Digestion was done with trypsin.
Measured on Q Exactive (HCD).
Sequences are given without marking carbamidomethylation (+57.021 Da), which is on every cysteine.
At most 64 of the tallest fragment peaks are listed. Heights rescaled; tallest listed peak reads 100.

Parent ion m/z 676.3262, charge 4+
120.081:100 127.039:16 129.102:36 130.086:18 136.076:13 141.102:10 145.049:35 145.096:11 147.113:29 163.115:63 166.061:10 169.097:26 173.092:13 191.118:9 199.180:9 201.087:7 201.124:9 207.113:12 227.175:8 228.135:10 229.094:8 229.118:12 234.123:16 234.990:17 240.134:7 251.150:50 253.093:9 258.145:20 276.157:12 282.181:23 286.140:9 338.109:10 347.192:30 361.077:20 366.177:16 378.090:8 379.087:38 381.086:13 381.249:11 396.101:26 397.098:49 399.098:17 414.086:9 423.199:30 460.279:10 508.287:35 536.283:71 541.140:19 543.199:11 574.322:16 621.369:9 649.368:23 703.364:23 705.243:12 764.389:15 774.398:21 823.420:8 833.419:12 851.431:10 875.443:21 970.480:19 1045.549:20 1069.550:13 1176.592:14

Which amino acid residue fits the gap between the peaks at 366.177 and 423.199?
Taking the difference yields 57.022, in agreement with glycine (G), residue mass 57.021.

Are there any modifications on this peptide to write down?
No, there is none to report.

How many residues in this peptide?
A total of 24 residues.

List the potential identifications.
LHDGLIDSFNNYHMGITAENIAEK 99%

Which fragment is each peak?
147.113 y(1); 276.157 y(2); 347.192 y(3); 460.279 y(4); 574.322 y(5); 703.364 y(6); 774.398 y(7); 875.443 y(8); 1045.549 y(10); 1176.592 y(11); 251.150 b(2); 366.177 b(3); 423.199 b(4); 536.283 b(5); 649.368 b(6); 764.389 b(7); 851.431 b(8); 129.102 y(1)-H2O; 130.086 y(1)-NH3; 258.145 y(2)-H2O; 833.419 b(8)-H2O; 508.287 a(5); 621.369 a(6); 145.096 int TA-CO; 173.092 int TA; 199.180 int LI-CO; 201.087 int AE; 201.124 int ID-CO; 227.175 int LI; 228.135 int NI; 229.094 int NN; 229.118 int ID; 253.093 int HD; 286.140 int DGL; 120.081 F immonium; 136.076 Y immonium

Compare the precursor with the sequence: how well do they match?
Theory gives m/z 676.3274; the error is then -1.8 ppm.

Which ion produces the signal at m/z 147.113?
For m/z 147.113, the assignment is y(1): the last residue (K), charge 1+.

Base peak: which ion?
At m/z 120.081: F immonium, corresponding to the immonium ion of phenylalanine.

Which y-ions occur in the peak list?
y1, y2, y3, y4, y5, y6, y7, y8, y10 and y11.